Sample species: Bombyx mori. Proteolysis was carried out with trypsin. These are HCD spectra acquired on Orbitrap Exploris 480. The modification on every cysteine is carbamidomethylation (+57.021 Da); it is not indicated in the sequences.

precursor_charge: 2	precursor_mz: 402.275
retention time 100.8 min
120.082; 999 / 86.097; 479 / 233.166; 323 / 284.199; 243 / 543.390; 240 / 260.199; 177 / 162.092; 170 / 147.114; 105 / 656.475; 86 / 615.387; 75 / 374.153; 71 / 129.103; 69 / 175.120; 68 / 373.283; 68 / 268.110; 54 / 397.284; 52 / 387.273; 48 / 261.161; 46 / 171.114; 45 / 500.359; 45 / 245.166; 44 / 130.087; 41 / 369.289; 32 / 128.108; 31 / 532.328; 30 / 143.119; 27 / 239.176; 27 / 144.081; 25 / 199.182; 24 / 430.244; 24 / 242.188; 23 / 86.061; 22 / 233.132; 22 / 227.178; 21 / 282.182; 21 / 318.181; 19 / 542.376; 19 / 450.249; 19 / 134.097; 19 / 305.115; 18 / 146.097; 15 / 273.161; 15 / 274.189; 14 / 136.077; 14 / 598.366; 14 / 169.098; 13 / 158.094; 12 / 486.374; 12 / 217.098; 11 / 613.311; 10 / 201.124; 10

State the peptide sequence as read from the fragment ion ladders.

The uncharged mass of the precursor at m/z 402.275 (2+) is 802.535 Da.

y fragments, read from the C-terminus, starting with one water and one proton (19.018):
y1 147.114: +128.096 = K
y2 260.199: +113.085 = L/I
y3 373.283: +113.084 = L/I
y5 543.390: +170.107 = possibly A + V, or G + L/I
y6 656.475: +113.085 = L/I
What is left from the last y ion to MH+: 147.07 = F

b-ion ladder, read starting at the N-terminus, from a single proton (1.007):
b2 261.161: +260.154 = possibly F + L/I
b3 318.181: +57.020 = G

Given the precursor mass, the b ion at 318.181 and the y ion at 373.283 break bonds that are 113.09 apart: L/I

Assigned peptide FLGIILK, theoretical mass 802.532 Da. Note that the steps do not separate L from I.

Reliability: almost certain
Peak identities:
m/z 147.114: y(1) +K
m/z 260.199: y(2) +L
m/z 373.283: y(3) +I
m/z 543.390: y(5) +GI
m/z 656.475: y(6) +L
m/z 261.161: b(2) +FL
m/z 318.181: b(3) +G
m/z 129.103: y(1)-H2O
m/z 130.087: y(1)-NH3
m/z 242.188: y(2)-H2O
m/z 233.166: a(2)
m/z 143.119: internal LG-CO
m/z 171.114: internal LG
m/z 199.182: internal II-CO
m/z 227.178: internal II
m/z 284.199: internal LGI
m/z 397.284: internal LGII
m/z 86.097: Imm-L/I
m/z 120.082: Imm-F